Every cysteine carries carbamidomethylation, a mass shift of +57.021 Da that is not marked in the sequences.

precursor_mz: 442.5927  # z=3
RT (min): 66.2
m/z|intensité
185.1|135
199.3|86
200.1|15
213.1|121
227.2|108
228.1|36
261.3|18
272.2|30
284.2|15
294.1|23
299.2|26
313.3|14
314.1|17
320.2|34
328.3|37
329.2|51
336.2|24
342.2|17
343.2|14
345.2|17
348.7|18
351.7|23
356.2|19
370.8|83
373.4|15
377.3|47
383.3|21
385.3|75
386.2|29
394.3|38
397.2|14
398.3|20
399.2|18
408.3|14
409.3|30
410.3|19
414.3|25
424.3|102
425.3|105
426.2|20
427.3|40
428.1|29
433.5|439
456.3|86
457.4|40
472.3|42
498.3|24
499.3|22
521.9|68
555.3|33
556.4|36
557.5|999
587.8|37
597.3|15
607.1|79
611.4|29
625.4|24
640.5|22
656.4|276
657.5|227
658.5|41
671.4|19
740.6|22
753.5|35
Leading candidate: VLASERIPRER (confidence 85%) or none of these (confidence 15%)
PTMs: none
Calculated mass: 1324.7575 Da
Precursor error: -0.9 ppm
Intensity explained: 50%
Backbone bonds with an ion: 5 of 10
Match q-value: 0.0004
Species: Myxococcus xanthus
Neutral mass: 1324.756 Da
Order taken from the database: V1-L2, S4-R6, R9-R11
What each peak is: 185.1 [a2] | 213.1 [b2] | 385.3 [b7++] | 433.5 [b8++] | 521.9 [y8++] | 557.5 [y9++ or y4] | 656.4 [b6]

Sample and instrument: Sample: Myxococcus xanthus DK 1622. Colony cells at interaction zone scraped from CTT agar, sonicated in PBS, reduced/alkylated, filter desalted, trypsin in-solution digest, ZipTip C18; nano-LC C18 (Reprosil) 120 min gradient, LTQ Orbitrap Velos Pro, DDA top10 CID. Experimental condition: strain: DK1622; material: colony cells from interaction zone; medium: CTT agar (1.5%); pairing: wild type with wild type (non-boundary); genotype: wild type. Cleaved with trypsin. Measured on LTQ Orbitrap Velos (CID). Fragments were measured at unit resolution, so match them within 0.5 m/z.